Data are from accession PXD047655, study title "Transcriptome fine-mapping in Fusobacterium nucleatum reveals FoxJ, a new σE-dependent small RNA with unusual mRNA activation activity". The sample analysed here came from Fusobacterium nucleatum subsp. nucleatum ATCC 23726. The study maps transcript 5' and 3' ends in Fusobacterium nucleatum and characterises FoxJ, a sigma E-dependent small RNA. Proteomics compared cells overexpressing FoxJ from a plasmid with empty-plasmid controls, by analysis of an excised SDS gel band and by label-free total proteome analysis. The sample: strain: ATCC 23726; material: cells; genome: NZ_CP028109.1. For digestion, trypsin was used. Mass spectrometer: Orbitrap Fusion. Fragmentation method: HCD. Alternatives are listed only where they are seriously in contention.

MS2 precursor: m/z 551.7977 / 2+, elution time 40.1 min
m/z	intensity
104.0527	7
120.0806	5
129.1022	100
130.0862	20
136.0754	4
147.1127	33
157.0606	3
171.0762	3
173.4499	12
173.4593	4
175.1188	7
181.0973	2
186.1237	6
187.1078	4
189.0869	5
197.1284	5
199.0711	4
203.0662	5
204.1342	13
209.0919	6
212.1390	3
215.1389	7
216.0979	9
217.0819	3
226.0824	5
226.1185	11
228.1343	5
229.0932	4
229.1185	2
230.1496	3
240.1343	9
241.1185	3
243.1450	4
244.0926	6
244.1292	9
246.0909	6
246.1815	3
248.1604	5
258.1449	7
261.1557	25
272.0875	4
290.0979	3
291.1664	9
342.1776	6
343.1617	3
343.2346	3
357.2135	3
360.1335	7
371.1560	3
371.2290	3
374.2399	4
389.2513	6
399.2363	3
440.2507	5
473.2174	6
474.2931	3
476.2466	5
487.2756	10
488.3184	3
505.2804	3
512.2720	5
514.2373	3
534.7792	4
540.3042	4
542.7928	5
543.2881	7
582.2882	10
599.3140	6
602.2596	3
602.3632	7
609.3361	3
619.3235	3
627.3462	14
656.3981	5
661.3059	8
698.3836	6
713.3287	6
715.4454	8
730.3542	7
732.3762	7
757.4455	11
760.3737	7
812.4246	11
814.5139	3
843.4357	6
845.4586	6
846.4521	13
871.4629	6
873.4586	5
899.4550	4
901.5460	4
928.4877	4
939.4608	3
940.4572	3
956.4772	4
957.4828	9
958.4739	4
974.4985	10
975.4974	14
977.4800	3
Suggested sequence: EIRIDANSGK
Chance of being right: 99%
Modified residues: none | Backbone bonds with an ion: 7 of 9 | Taxon: Fusobacterium nucleatum | Order taken from the database: I2-R3, I4-D5
Peak assignments: {"129.10": "y1-H2O", "130.09": "y1-NH3", "147.11": "y1", "186.12": "y2-H2O", "187.11": "y2-NH3", "204.13": "y2", "215.14": "a2", "291.17": "y3", "399.24": "b3", "476.25": "y5", "487.28": "y9++", "542.79": "precursor-H2O++", "543.29": "precursor-NH3++", "609.34": "b5-H2O", "627.35": "b5", "698.38": "b6", "812.42": "b7", "843.44": "y8-NH3", "871.46": "a8", "899.46": "b8", "928.49": "a9", "939.46": "b9-NH3", "940.46": "b9-NH3 iso1", "956.48": "b9"}
Likely co-fragmented peptide: KELNNMINK [z=2] - b2 258.14, y2 261.16, b3 371.23, y3 374.24, y4 505.28, b5 599.31, y5 619.32, b6 730.35, y7 846.45, b8 957.48, y8 975.50